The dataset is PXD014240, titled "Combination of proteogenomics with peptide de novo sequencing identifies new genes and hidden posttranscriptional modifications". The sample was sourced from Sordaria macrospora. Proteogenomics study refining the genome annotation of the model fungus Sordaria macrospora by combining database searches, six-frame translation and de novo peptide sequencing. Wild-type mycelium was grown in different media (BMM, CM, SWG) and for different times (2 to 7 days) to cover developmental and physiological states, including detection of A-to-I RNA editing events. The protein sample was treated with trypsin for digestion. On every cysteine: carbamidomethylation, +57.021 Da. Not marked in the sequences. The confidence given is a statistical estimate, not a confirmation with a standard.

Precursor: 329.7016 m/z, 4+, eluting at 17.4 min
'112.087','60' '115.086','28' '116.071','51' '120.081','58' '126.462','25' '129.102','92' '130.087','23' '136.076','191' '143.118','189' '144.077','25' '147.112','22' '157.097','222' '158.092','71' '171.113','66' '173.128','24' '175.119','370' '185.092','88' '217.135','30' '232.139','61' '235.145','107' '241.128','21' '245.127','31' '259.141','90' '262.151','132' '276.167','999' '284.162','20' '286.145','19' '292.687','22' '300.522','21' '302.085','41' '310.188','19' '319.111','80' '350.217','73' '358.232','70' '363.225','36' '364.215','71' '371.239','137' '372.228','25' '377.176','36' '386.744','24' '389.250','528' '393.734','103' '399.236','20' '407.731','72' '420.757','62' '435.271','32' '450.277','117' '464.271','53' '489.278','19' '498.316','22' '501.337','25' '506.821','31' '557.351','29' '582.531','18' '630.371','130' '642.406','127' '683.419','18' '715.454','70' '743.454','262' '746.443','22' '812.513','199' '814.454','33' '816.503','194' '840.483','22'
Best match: SPTKRPFLLTR (confident, 99%)
PTMs: none | Chemical formula: C60H102N18O15 | Bond coverage: 5 of 10 | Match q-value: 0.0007
Annotated peaks: y1 (175.119), y2 (276.167), y3 (389.250), b2 (185.092), b7 (814.454), b7(2+) (407.731), b8(2+) (464.271), y1-NH3 (158.092), y2-NH3 (259.141), y3-H2O (371.239), y3-NH3 (372.228), y8-H2O(2+) (506.821), y9-H2O(2+) (557.351), a2 (157.097), int. PF-CO (217.135), int. PF (245.127), R-NH3 immonium (112.087), F immonium (120.081)